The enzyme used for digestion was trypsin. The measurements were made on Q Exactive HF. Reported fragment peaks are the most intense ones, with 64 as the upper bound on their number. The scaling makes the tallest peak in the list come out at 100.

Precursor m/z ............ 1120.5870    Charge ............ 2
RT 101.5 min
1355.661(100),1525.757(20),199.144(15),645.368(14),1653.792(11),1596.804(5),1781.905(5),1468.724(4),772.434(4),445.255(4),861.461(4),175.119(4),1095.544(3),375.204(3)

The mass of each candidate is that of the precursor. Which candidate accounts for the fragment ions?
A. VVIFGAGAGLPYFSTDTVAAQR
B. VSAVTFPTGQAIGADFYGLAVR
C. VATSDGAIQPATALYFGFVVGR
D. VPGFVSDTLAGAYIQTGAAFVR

The peptide is VVIFGAGAGLPYFSTDTVAAQR (A). Matched b and y ions per candidate: 9 for A, 1 for B, 1 for C and 1 for D.

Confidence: firm, 99%
Matched peaks:
y1	175.119
b2	199.144
y4	445.255
y6	645.368
b9	772.434
y10	1095.544
y12	1355.661
y14	1525.757
y15	1596.804